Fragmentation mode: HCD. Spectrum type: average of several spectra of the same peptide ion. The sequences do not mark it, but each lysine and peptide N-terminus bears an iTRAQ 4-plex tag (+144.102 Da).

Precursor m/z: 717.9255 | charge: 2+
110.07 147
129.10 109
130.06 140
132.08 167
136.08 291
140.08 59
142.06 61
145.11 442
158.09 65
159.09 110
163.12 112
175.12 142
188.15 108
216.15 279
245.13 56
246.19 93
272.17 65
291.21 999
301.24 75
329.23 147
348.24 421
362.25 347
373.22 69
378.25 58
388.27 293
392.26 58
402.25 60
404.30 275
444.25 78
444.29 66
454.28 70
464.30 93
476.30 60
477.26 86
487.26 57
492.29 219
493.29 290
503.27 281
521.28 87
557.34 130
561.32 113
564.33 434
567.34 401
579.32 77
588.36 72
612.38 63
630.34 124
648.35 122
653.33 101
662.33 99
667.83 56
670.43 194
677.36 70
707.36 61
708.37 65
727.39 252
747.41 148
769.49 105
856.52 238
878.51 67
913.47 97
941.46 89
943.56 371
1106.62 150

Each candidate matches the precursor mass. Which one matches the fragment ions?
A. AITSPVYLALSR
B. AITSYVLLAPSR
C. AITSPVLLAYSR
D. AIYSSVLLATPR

Best fit: D
Matched b and y ions by option: 5 for A, 6 for B, 5 for C and 15 for D.

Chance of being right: 0.99
Fragment matches:
136.08 imm. Y
145.11 intact tag
158.09 y1-17
175.12 y1
188.15 a1
216.15 b1
272.17 y2
301.24 a2
329.23 b2
373.22 y3
444.25 y4
464.30 a3
492.29 b3
557.34 y5
561.32 b4-18
579.32 b4
648.35 b5-18
670.43 y6
747.41 b6-18
769.49 y7
856.52 y8
878.51 b7
943.56 y9
1106.62 y10